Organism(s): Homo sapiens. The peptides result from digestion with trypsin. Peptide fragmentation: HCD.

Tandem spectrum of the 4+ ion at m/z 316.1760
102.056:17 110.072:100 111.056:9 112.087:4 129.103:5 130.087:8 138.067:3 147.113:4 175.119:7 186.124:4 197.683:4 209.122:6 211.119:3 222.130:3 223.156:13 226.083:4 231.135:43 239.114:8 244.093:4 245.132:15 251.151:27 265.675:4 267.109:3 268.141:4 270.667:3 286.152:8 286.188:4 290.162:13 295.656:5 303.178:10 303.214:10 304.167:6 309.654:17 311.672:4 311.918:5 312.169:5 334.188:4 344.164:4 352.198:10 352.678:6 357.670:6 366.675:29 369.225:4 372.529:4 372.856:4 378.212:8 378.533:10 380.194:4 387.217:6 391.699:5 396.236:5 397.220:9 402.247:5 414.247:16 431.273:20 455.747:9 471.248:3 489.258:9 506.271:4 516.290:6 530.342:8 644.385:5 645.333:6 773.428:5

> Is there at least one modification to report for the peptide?
Nope.

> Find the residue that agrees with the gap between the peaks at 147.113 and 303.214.
The gap equals 156.101 and corresponds to arginine (R), which has a residue mass of 156.101.

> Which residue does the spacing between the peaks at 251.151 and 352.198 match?
Here the gap is 101.047, a match for threonine (T) with its residue mass of 101.048.

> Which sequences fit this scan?
1. HLTHENVQRK (0.99)

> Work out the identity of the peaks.
H immonium: 110.072
b6^2+: 366.675
b2: 251.151
y3: 431.273
b5^2+: 309.654
E immonium: 102.056
y3-NH3: 414.247
b4^2+: 245.132
a2: 223.156
y2: 303.214
b3: 352.198
b4: 489.258
y7^2+: 455.747
y6-H2O^2+: 378.212
y4: 530.342
y1-NH3: 130.087
int(TH): 239.114
b6-H2O^2+: 357.670
y6^2+: 387.217
y7^3+: 304.167
y6: 773.428
y5: 644.385
y1-H2O: 129.103
parent-NH3^4+: 311.918
parent-NH3^4+ 13C: 312.169
y8^2+: 506.271
y4^2+: 265.675
b3-H2O: 334.188
y1: 147.113
y2-NH3: 286.188
b9^3+: 372.529
int(EN-H2O): 226.083
int(EN): 244.093
parent-H2O^4+: 311.672
R-NH3 immonium: 112.087
int(TH-CO): 211.119
b4-H2O: 471.248
int(HE): 267.109

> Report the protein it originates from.
Splicing factor 3A subunit 3 (SF3A3, Q12874), residues 339 to 348.

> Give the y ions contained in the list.
y1, y2, y3, y4, y5, y6, y7 and y8.

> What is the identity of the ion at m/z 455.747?
Assignment for m/z 455.747: y7^2+, i.e. the last 7 residues (HENVQRK), charge 2+.

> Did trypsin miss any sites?
Missed sites: 1, after R9.